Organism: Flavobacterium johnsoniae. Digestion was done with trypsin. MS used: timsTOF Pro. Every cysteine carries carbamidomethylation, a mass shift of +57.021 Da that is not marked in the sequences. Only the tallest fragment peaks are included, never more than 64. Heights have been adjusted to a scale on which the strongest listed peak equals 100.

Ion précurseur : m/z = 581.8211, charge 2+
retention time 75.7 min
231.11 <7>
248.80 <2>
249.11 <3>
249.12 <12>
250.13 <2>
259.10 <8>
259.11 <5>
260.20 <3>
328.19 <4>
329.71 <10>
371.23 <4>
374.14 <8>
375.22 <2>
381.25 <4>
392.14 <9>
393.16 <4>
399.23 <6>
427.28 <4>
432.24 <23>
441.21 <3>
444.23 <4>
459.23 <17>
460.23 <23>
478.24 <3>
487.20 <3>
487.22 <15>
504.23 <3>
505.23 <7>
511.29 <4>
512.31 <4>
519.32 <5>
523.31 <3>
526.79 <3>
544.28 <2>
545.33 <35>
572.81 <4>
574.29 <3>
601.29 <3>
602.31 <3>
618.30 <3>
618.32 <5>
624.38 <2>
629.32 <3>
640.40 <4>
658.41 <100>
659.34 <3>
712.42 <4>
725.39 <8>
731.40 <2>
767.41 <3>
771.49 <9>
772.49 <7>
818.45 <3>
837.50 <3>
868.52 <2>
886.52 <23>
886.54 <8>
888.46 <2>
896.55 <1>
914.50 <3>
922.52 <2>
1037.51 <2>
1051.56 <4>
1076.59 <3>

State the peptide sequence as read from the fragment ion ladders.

A precursor at m/z 581.8211 with charge 2+ means a neutral mass of 1161.628 Da.

Stepping through the y ions from the C-terminus, beginning from water plus a proton (19.018):
y2 260.20: +241.18 = perhaps K + L/I (order unknown)
y3 375.22: +115.02 = D
y4 432.24: +57.02 = G
y5 545.33: +113.09 = L/I
y6 658.41: +113.08 = L/I
y7 771.49: +113.08 = L/I
y8 886.52: +115.03 = D
The whole peptide (MH+) lies 276.11 above the last y ion, matching perhaps E + F (order unknown)

b ions: N-terminus first, starting mass one proton (1.007):
b(n) 392.14: +391.13 = residues left unassigned
b(n) 505.23: +113.09 = L/I
b(n) 618.32: +113.09 = L/I
b(n) 731.40: +113.08 = L/I

So far the sequence reads [276.11 Da]DLLLGD[241.18 Da], with masses in place of the unread parts. Any L could be I.

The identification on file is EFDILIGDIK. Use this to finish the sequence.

EF accounts for the 276.11 gap (calc. 276.111).
IK accounts for the 241.18 gap (calc. 241.179).
Peptide mass: 1161.628 Da (calculated).

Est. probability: 99%
Peak assignments: a2+ = 249.12; b2-H2O+ = 259.11; y2+ = 260.20; y6++ = 329.71; b3-H2O+ = 374.14; y3+ = 375.22; b3+ = 392.14; y4+ = 432.24; b4-H2O+ = 487.22; b4+ = 505.23; y5+ = 545.33; precursor-H2O++ = 572.81; b5+ = 618.32; y6-H2O+ = 640.40; y6+ = 658.41; b6+ = 731.40; y7+ = 771.49; y8-H2O+ = 868.52; y8+ = 886.52